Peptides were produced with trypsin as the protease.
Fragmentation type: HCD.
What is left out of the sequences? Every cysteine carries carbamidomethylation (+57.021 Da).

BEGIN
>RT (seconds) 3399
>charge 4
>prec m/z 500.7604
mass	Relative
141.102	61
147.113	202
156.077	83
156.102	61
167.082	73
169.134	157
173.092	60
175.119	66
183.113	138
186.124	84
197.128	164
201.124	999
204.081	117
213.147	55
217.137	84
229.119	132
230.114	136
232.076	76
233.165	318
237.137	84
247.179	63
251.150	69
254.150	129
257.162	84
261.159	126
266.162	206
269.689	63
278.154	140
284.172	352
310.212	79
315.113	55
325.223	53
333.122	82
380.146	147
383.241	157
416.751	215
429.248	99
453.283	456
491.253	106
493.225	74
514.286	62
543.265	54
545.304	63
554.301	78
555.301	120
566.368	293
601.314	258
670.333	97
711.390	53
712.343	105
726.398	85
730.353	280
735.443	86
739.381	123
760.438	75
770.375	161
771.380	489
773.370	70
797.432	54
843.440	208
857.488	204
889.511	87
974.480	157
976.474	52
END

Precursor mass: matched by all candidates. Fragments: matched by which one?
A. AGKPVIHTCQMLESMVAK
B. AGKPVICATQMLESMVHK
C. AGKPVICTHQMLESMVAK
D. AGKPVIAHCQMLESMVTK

Option B.

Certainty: 99%
Assigned peaks: {"147.113": "y1", "257.162": "b3", "266.162": "y2-H2O", "284.172": "y2", "310.212": "PVI internal", "315.113": "CAT-H2O internal", "325.223": "KPV internal", "333.122": "CAT internal", "383.241": "y3", "453.283": "b5", "514.286": "y4", "543.265": "y9-NH3²⁺", "566.368": "b6", "601.314": "y5", "712.343": "y6-H2O", "726.398": "b7", "730.353": "y6", "797.432": "b8", "843.440": "y7", "974.480": "y8"}